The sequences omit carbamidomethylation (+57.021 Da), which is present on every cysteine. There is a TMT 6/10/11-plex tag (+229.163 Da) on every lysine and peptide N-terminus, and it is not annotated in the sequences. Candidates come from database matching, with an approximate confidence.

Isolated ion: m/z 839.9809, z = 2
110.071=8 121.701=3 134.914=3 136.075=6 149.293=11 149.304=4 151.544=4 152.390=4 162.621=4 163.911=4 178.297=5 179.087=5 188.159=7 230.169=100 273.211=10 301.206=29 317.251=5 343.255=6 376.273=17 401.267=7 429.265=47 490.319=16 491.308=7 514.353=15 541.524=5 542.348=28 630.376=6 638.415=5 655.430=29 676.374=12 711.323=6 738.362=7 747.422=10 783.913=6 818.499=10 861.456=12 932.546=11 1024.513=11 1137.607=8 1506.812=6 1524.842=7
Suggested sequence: AQILYNAGENK
Match confidence: 99%
Modified residues: only the fixed ones; Chemical formula: C69[13C]8H125N17[15N]2O22; Monoisotopic mass: 1677.9456 Da; Explained intensity: 76%; Bonds covered: 9 of 10; From protein: Annexin A3 (Anxa3, O35639); Protein positions: 179-189; Neutral mass: 1677.947 Da; Specificity: one end was not made by the enzyme
Annotation: 230.169 is whole tag | 429.265 is b2 | 301.206 is b1 | 655.430 is b4 | 542.348 is b3 | 376.273 is y1 | 490.319 is y2 | 514.353 is a3 | 861.456 is y6 | 676.374 is y4 | 1024.513 is y7 | 932.546 is b6 | 747.422 is y5 | 273.211 is a1 | 818.499 is b5 | 1137.607 is y8 | 401.267 is a2 | 136.075 is Y immonium | 638.415 is b4-NH3

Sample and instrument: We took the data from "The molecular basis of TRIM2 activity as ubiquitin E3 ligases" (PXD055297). Species in the dataset: Homo sapiens and Mus musculus. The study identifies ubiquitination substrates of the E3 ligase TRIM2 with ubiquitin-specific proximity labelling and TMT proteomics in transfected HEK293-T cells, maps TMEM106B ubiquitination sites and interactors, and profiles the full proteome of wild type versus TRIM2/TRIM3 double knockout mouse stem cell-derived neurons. Conditions of this sample: method: TMT isobaric labelling, high pH reversed-phase fractionation, nanoLC-MS/MS DDA; fraction: fraction 3. Protein cleavage by trypsin. Spectra were acquired by HCD fragmentation.